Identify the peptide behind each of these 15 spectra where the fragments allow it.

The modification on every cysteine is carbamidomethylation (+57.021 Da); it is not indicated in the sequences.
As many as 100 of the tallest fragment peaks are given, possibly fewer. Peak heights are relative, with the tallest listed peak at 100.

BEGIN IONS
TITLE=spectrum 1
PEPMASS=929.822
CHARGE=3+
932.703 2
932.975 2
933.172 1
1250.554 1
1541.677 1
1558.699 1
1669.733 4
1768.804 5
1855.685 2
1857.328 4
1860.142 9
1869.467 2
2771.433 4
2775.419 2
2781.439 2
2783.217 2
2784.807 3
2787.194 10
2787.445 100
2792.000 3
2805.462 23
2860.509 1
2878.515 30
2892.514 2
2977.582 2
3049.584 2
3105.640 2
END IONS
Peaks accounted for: no ion series assigned
Interpretation: unknown

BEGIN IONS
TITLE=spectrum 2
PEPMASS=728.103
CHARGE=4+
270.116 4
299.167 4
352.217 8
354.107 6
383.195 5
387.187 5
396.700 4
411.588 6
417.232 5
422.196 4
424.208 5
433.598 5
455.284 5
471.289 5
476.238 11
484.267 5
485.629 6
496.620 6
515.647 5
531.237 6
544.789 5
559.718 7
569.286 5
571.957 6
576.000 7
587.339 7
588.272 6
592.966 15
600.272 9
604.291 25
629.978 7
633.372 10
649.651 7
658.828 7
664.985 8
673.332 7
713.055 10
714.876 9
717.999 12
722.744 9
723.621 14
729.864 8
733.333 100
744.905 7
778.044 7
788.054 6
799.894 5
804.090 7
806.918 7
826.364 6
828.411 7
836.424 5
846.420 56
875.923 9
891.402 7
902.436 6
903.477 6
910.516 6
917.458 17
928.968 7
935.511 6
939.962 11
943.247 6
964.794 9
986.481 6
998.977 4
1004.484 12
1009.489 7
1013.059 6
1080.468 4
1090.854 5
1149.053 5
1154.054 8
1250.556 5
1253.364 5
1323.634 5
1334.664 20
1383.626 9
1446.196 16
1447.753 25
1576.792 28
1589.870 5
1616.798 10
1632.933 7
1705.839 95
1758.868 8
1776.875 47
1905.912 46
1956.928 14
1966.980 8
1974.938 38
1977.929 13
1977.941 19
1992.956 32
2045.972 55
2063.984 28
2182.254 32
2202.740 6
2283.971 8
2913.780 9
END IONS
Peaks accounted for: no ion series assigned
Interpretation: none found

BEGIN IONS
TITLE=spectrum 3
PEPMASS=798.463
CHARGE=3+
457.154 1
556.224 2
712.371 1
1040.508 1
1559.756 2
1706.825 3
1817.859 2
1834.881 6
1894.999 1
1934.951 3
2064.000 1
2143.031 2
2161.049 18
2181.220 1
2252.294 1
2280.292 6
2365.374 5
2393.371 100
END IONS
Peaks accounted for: no ion series assigned
Interpretation: unassigned

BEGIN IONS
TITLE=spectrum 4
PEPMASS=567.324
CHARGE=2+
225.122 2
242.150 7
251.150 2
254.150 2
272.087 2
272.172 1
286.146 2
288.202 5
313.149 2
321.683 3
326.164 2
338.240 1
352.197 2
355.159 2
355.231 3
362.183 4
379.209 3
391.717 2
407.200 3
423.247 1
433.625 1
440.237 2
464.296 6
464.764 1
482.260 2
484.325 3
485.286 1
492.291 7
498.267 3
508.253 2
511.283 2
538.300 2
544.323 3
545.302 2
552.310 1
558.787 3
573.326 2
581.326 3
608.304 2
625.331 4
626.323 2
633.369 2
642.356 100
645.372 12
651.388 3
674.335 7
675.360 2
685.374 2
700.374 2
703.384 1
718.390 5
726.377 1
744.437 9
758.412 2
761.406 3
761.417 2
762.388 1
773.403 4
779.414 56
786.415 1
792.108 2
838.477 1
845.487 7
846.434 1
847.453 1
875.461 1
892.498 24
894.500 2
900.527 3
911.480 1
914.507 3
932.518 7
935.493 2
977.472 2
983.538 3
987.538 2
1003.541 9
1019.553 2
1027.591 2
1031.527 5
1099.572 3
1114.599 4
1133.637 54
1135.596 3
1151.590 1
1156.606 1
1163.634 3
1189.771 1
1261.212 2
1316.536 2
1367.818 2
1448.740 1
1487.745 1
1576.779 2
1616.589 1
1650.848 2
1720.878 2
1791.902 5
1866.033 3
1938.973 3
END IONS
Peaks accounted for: no ion series assigned
Interpretation: no reliable match

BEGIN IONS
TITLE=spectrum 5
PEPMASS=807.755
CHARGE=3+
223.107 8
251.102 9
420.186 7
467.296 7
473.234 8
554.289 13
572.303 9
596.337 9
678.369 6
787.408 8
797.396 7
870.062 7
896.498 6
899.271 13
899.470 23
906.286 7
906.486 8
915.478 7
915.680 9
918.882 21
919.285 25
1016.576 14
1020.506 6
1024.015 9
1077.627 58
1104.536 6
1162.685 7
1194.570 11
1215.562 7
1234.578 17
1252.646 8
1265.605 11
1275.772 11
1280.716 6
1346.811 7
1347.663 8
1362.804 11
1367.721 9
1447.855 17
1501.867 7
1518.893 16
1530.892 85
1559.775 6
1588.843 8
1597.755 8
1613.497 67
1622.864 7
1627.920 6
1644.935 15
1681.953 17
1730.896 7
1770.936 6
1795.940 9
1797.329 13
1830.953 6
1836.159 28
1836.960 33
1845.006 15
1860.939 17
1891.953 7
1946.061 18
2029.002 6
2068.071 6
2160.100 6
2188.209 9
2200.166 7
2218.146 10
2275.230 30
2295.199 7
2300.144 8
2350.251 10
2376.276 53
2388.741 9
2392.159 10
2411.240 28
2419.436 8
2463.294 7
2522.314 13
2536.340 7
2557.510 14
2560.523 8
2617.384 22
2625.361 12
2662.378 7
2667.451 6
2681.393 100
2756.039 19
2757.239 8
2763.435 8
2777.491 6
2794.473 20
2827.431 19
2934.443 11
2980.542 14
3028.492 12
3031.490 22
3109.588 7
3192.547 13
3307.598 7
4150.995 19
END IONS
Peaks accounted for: no ion series assigned
Interpretation: no peptide assigned

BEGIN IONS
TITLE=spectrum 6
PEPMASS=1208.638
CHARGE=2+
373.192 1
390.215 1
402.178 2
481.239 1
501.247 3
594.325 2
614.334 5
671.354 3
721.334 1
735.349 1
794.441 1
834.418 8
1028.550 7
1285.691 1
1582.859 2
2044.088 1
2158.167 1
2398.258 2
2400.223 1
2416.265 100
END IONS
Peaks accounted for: no ion series assigned
Interpretation: none found

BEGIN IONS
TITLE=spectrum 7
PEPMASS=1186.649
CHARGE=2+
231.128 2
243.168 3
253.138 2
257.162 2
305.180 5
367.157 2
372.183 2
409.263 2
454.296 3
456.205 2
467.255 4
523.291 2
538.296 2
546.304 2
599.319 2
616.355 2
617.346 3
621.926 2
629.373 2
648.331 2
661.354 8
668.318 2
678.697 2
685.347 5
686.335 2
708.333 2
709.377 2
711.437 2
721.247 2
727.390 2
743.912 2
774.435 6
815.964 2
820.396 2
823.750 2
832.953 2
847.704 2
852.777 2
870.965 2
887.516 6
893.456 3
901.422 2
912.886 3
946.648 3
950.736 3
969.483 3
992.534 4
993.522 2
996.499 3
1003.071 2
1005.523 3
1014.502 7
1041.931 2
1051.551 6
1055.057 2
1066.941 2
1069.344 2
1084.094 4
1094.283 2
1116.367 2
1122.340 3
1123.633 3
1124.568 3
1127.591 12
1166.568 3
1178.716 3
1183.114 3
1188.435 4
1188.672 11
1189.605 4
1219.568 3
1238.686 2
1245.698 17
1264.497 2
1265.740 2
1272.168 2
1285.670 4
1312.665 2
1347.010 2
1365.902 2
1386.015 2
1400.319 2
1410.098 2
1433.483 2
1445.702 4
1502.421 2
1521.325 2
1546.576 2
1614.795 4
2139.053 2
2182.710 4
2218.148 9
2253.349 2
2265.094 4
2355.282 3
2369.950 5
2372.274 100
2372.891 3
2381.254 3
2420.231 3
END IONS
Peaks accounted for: b14-18(2+) = 774.435, y8 = 992.534, b10 = 1123.633, b15(2+) = 832.953
Interpretation: GIIDCVVRIPKEQGVLSFWR (long shot, 15%) / IFLIQASAKDTGFLYAAIHHR (long shot, 15%)
Different peptides fit this precursor.

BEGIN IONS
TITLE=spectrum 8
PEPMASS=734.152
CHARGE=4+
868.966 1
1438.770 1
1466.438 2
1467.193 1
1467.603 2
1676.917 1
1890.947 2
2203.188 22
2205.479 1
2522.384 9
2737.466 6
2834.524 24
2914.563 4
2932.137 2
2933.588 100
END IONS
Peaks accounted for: no ion series assigned
Interpretation: unassigned

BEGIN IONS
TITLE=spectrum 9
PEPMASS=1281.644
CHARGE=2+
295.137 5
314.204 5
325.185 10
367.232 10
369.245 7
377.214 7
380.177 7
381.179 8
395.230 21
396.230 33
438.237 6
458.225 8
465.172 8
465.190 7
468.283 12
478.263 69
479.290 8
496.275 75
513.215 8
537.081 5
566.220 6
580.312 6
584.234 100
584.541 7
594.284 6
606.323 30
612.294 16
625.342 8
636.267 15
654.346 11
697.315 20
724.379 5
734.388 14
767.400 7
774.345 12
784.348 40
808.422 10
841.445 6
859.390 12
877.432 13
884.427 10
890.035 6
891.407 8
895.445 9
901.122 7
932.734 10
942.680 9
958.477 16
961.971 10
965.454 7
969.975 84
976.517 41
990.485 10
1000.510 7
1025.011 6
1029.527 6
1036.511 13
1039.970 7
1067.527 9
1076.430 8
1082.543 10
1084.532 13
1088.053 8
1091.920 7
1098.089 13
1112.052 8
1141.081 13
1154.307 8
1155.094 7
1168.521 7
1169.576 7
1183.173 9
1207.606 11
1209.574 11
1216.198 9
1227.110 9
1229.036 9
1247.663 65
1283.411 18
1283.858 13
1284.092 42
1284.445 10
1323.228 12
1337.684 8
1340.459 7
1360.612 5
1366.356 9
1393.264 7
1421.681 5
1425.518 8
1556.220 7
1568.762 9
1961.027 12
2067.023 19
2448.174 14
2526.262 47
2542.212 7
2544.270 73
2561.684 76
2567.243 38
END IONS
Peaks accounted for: b16-18(2+) = 969.975, y4 = 478.263, y5 = 606.323, b17-18 = 2067.023, y6 = 734.388, y10 = 1207.606, y18(2+) = 1082.543, b11-18 = 1337.684, b5 = 625.342
Interpretation: NFHLLLCCAILESEKQQIM[+15.9949]AK (long shot, 25%)

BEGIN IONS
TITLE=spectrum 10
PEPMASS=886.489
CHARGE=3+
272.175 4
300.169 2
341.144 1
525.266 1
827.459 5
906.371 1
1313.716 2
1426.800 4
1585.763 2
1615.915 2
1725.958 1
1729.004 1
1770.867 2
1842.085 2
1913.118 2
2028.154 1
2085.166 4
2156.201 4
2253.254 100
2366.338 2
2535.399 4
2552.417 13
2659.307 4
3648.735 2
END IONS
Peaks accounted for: no ion series assigned
Interpretation: unknown

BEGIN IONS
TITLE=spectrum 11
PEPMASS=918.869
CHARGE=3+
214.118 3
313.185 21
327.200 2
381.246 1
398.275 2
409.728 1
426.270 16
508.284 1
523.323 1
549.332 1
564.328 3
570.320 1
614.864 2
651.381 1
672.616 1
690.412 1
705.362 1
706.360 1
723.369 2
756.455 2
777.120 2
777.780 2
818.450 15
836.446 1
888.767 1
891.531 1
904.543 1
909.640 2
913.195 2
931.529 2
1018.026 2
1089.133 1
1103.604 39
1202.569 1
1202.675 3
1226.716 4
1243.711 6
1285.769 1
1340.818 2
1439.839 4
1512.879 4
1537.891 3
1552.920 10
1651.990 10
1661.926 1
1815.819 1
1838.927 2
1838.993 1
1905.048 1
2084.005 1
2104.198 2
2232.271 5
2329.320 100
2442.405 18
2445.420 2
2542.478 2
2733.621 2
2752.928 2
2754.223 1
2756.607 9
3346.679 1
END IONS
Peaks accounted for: y10 = 1103.604, b15 = 1651.990, y23 = 2542.478, p-17(3+) = 913.195
Interpretation: VIFKPTVVQQAKIAQNGILGDFIVR (long shot, 20%) / LVNILKSTTDPLIHKIAQIAMGIHK (long shot, 10%)
Different peptides fit this precursor.

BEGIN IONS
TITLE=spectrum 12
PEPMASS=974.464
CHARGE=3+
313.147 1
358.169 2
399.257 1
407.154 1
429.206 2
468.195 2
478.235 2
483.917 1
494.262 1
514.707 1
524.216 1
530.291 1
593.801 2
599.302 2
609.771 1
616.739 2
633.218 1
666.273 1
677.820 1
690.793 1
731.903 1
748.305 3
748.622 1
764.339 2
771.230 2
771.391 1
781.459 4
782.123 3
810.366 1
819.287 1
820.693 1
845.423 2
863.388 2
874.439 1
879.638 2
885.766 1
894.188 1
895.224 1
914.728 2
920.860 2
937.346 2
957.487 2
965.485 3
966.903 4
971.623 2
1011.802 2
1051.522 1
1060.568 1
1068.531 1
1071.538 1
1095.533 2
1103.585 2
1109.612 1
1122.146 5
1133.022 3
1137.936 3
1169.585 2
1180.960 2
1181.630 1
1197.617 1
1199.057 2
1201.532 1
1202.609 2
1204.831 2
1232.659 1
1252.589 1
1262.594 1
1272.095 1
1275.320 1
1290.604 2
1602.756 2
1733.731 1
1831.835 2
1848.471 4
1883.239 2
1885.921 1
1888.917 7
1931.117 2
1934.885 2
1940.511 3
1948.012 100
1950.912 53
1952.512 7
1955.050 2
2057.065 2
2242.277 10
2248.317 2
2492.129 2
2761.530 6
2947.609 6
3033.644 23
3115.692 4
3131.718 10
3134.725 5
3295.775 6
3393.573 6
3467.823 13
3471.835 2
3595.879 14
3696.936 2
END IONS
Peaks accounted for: no ion series assigned
Interpretation: no confident match

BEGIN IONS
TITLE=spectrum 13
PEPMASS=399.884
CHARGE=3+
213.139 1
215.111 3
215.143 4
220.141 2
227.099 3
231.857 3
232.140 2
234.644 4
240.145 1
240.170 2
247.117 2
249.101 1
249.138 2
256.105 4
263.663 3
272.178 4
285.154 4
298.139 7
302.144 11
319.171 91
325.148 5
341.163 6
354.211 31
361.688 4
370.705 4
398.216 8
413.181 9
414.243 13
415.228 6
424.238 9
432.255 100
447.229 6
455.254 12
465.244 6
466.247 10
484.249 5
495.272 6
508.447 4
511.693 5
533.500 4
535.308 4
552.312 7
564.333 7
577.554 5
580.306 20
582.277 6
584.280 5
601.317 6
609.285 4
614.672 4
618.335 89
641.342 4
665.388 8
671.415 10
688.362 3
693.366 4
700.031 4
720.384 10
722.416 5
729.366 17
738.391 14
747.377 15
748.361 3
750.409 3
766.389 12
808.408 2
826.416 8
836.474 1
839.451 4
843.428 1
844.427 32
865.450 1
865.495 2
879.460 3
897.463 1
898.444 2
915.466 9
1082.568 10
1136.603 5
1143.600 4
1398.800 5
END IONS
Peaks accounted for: no ion series assigned
Interpretation: not identified

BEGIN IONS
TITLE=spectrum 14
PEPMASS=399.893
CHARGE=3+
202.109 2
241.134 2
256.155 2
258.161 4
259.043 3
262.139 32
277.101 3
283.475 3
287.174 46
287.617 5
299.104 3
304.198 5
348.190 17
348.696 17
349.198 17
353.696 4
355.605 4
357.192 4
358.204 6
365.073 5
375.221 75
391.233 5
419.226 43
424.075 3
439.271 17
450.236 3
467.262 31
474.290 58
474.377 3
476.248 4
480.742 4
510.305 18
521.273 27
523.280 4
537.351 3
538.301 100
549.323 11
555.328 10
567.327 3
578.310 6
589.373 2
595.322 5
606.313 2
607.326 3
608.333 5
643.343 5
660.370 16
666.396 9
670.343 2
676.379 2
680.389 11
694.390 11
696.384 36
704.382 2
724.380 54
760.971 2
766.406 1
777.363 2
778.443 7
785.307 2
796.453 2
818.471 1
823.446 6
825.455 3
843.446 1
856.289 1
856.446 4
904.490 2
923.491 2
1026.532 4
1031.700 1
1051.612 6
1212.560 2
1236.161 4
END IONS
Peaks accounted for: no ion series assigned
Interpretation: unidentified

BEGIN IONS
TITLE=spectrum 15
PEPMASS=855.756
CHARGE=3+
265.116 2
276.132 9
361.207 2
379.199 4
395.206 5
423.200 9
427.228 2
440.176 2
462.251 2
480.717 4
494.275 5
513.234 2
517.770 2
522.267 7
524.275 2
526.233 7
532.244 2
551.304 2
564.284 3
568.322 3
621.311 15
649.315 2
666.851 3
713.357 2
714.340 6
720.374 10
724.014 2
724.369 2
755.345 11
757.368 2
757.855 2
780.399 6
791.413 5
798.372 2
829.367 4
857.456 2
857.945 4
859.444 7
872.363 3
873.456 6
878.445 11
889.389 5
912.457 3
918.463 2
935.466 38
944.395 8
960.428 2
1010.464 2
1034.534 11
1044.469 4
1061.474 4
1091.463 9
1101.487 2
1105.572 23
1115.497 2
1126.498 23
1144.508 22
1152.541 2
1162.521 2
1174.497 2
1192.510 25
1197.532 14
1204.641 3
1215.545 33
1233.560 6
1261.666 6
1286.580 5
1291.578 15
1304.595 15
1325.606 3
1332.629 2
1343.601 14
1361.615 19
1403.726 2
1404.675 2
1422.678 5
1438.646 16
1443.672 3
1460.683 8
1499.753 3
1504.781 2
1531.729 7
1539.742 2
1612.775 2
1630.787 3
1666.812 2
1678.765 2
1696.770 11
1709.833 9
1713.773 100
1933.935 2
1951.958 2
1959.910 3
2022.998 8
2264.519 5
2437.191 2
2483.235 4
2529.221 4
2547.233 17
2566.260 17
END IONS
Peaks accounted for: no ion series assigned
Interpretation: unassigned

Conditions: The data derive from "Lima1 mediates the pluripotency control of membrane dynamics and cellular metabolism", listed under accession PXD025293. Species of origin: Mus musculus. The study examines the role of Lima1 in mouse embryos and pluripotent stem cells, including its control by the naive pluripotency circuit and its function in membrane blebbing and mitochondrial energetics. This proteomics dataset identifies potential Lima1 interactors by proximity-dependent biotinylation followed by enrichment of biotinylated peptides. Digestion protease: trypsin. MS used: timsTOF Pro. Note that fragments of known charge are reported as if singly charged.